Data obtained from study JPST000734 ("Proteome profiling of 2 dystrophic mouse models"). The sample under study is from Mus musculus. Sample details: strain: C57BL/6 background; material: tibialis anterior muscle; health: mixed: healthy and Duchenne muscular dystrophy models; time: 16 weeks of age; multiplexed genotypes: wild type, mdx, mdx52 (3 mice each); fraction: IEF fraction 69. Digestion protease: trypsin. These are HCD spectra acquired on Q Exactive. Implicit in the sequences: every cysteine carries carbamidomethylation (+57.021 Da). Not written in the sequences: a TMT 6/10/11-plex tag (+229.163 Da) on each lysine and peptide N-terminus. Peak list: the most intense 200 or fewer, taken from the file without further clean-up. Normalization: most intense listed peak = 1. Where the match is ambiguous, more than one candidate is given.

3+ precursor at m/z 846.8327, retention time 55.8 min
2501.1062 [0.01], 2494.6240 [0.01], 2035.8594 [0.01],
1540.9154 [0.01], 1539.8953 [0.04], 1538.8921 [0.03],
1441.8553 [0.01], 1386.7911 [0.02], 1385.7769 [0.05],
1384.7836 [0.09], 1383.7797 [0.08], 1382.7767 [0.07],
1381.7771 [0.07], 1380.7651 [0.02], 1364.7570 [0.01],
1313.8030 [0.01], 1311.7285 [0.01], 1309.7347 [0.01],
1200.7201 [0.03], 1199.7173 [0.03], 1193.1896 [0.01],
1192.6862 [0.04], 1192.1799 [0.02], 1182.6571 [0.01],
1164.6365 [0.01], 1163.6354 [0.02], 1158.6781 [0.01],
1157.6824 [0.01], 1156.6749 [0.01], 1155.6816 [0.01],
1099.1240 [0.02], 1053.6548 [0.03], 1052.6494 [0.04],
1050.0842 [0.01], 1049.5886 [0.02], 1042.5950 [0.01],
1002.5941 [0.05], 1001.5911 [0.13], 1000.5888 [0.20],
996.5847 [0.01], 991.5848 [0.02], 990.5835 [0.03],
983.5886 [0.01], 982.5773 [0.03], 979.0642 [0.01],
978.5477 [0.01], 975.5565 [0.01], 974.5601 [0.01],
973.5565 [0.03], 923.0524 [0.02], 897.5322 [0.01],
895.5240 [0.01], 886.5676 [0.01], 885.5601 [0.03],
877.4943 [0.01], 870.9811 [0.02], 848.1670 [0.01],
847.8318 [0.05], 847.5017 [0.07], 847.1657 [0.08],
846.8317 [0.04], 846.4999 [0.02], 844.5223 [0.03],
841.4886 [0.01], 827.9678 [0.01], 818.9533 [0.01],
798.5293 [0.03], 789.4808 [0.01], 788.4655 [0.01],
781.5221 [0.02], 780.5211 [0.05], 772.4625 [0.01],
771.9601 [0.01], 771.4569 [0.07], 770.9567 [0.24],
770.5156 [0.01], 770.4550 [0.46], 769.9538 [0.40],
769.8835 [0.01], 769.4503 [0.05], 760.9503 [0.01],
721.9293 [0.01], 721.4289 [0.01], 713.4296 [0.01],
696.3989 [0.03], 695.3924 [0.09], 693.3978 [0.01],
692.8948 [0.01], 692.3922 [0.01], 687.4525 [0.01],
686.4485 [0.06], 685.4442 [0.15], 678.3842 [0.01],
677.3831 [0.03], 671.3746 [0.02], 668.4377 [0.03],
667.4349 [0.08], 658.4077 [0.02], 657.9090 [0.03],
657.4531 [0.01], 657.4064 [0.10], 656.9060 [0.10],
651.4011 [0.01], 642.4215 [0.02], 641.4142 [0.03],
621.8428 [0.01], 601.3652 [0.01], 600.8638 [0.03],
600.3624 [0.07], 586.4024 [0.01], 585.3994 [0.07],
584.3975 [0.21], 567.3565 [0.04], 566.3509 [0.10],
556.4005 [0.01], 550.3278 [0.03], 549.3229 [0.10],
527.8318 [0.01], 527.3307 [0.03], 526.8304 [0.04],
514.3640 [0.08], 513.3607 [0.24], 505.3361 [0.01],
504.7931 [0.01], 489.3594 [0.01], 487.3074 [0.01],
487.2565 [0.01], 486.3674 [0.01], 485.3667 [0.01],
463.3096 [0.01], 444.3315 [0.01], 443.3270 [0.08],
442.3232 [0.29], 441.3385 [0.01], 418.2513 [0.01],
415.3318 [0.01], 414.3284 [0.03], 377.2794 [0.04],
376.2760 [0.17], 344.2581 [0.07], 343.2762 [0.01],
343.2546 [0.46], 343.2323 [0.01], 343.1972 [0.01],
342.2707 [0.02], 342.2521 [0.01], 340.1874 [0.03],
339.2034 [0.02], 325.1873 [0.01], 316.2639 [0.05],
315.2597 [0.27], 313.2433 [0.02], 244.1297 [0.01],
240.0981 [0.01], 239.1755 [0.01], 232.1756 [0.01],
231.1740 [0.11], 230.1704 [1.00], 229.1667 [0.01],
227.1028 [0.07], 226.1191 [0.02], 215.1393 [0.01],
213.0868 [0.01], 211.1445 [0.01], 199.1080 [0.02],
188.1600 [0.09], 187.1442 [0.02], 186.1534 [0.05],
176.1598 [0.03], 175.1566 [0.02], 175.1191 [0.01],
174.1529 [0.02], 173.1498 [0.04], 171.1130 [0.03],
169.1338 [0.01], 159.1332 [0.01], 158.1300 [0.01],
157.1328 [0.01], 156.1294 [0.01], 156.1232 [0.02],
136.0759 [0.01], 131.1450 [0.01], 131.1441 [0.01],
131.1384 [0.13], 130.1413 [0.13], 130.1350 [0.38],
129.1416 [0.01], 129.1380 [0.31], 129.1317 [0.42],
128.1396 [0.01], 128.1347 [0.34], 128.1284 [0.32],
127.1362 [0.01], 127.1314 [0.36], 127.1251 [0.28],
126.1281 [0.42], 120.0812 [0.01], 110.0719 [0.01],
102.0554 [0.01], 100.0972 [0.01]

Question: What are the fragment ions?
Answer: 102.06 (imm(E)) | 120.08 (imm(F)) | 126.13 (tag reporter) | 127.13 (tag reporter) | 127.13 (tag reporter) | 127.14 (tag reporter) | 128.13 (tag reporter) | 128.13 (tag reporter) | 128.14 (tag reporter) | 129.13 (tag reporter) | 129.14 (tag reporter) | 129.14 (tag reporter) | 130.14 (tag reporter) | 130.14 (tag reporter) | 131.14 (tag reporter) | 131.14 (tag reporter) | 131.15 (tag reporter) | 171.11 (int(VA)) | 187.14 (int(TL-CO)) | 199.11 (int(PE-CO)) | 213.09 (int(DP)) | 215.14 (int(TL)) | 226.12 (int(AAT-H2O)) | 227.10 (int(PE)) | 230.17 (intact tag) | 231.17 (intact tag iso1) | 232.18 (intact tag iso2) | 244.13 (int(AAT)) | 315.26 (a1+) | 316.26 (a1+ iso1) | 340.19 (int(PEL)) | 343.20 (int(VAAT)) | 343.25 (b1+) | 344.26 (b1+ iso1) | 376.28 (y1+) | 377.28 (y1+ iso1) | 414.33 (a2+) | 415.33 (a2+ iso1) | 442.32 (b2+) | 443.33 (b2+ iso1) | 444.33 (b2+ iso2) | 485.37 (a3+) | 487.26 (int(PELF)) | 487.31 (int(KE)) | 505.34 (int(FK)) | 513.36 (b3+) | 514.36 (b3+ iso1) | 526.83 (y4++) | 527.33 (y4++ iso1) | 527.83 (y4++ iso2) | 549.32 (y2-NH3+) | 550.33 (y2-NH3+ iso1) | 556.40 (a4+) | 566.35 (y2+) | 567.36 (y2+ iso1) | 584.40 (b4+) | 585.40 (b4+ iso1) | 586.40 (b4+ iso2) | 600.36 (y5++) | 600.86 (y5++ iso1) | 601.37 (y5++ iso2) | 656.91 (y6++) | 657.41 (y6++ iso1) | 657.45 (a5+) | 657.91 (y6++ iso2) | 658.41 (y6++ iso3) | 667.43 (b5-H2O+) | 668.44 (b5-H2O+ iso1) | 677.38 (y3-H2O+) | 678.38 (y3-H2O+ iso1) | 685.44 (b5+) | 686.45 (b5+ iso1) | 687.45 (b5+ iso2) | 695.39 (y3+) | 696.40 (y3+ iso1) | 721.43 (y7++) | 721.93 (y7++ iso1) | 760.95 (y8-H2O++) | 769.95 (y8++) | 770.46 (y8++ iso1) | 770.96 (y8++ iso2) | 771.46 (y8++ iso3) | 780.52 (b6-H2O+) | 781.52 (b6-H2O+ iso1) | 798.53 (b6+) | 818.95 (y9-NH3++) | 846.83 (prec+++) | 847.17 (prec+++ iso1) | 847.50 (prec+++ iso2) | 847.83 (prec+++ iso3) | 870.98 (y10++) | 885.56 (b7+) | 886.57 (b7+ iso1) | 973.56 (int(PELFKE)) | 974.56 (int(PELFKE) iso1) | 975.56 (int(PELFKE) iso2) | 982.58 (b8-H2O+) | 983.59 (b8-H2O+ iso1) | 1000.59 (b8+) | 1001.59 (b8+ iso1) | 1002.59 (b8+ iso2) | 1052.65 (y4+) | 1053.65 (y4+ iso1) | 1199.72 (y5+) | 1200.72 (y5+ iso1) | 1441.86 (y7+) | 1538.89 (y8+) | 1539.90 (y8+ iso1)

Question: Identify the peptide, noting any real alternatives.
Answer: IVAATLSDPELFKEW(+3.99)K, probability 90%